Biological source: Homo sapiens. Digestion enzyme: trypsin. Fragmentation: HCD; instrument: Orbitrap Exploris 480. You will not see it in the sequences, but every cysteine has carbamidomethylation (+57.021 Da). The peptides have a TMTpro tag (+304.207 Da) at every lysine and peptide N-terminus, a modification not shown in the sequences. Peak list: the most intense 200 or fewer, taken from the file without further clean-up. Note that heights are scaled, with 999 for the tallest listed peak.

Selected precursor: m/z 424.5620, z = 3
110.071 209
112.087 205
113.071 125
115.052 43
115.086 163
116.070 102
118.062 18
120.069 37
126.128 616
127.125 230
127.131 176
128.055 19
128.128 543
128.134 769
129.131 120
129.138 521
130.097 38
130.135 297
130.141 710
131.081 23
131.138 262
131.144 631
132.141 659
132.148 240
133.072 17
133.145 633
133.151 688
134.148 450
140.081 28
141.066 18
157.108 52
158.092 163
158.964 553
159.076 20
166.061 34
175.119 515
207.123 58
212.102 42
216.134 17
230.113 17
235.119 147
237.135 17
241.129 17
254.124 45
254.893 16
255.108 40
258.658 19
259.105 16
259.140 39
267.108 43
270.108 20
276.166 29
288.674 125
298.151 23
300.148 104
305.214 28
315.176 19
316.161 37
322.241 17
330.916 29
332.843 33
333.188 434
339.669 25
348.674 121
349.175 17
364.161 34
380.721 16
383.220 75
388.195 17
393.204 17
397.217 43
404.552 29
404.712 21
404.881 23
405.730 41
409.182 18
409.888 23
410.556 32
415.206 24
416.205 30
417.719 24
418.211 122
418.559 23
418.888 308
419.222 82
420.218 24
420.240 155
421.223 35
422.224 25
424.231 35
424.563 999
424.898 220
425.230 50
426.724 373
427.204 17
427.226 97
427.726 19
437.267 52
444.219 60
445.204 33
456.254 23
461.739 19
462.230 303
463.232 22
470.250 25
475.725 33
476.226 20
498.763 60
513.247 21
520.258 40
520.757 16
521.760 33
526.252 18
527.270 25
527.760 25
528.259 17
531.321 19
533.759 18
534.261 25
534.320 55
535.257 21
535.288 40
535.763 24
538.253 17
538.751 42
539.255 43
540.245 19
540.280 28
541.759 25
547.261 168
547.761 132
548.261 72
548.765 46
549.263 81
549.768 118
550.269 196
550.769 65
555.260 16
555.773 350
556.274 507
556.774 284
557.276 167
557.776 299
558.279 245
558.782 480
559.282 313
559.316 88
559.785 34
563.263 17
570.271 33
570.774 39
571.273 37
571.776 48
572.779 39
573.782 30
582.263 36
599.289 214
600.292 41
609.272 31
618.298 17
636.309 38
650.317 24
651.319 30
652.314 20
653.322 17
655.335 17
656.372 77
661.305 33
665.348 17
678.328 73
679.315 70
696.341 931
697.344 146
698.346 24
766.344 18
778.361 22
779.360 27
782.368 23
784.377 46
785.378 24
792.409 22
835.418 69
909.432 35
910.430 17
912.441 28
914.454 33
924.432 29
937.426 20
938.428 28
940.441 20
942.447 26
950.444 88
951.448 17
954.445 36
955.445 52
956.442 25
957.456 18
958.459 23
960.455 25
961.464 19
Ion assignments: 110.071 Imm-H; 112.087 Imm-R-NH3; 126.128 reporter ion; 127.125 reporter ion; 127.131 reporter ion; 128.128 reporter ion; 128.134 reporter ion; 129.131 reporter ion; 129.138 reporter ion; 130.135 reporter ion; 130.141 reporter ion; 131.081 int(GT-CO); 131.138 reporter ion; 131.144 reporter ion; 132.141 reporter ion; 132.148 reporter ion; 133.145 reporter ion; 133.151 reporter ion; 134.148 reporter ion; 141.066 int(GT-H2O); 157.108 y1-H2O; 158.092 y1-NH3; 159.076 int(GT); 175.119 y1; 207.123 int(PH-CO); 235.119 int(PH); 259.140 y2-NH3; 267.108 int(HE); 276.166 y2; 288.674 b2++; 300.148 y5++; 305.214 whole tag; 315.176 y3-H2O; 316.161 y3-NH3; 333.188 y3; 339.669 y6-H2O++; 348.674 y6++; 349.175 y6++ 13C; 364.161 int(PHE); 397.217 b4-NH3++; 405.730 b4++; 417.719 y7-H2O++; 418.211 y7-NH3++; 418.559 precursor-H2O+++; 418.888 precursor-NH3+++; 419.222 precursor-NH3+++ 13C; 420.240 b1; 424.563 precursor+++; 424.898 precursor+++ 13C; 425.230 precursor+++ 13C2; 426.724 y7++; 427.226 y7++ 13C; 427.726 y7++ 13C2; 444.219 y4-H2O; 445.204 y4-NH3; 461.739 b5-NH3++; 462.230 y4; 463.232 y4 13C; 470.250 b5++; 498.763 b6++; 520.258 int(RPHE); 540.280 b7-H2O++; 559.316 b2-NH3; 582.263 y5-NH3; 599.289 y5; 600.292 y5 13C; 656.372 b3-NH3; 678.328 y6-H2O; 679.315 y6-NH3; 696.341 y6; 697.344 y6 13C; 698.346 y6 13C2; 835.418 y7-NH3
Matches:
1) DRPHEGTR (prob. 0.99)
Formula: C46[13C]7H87N17[15N]2O17
Theoretical neutral mass: 1270.6703 Da
Error: -4.8 ppm
Intensity explained: 67%
Protein: Coronin-1A (CORO1A, P31146)
Protein positions: 215-222
Measured neutral mass: 1270.664 Da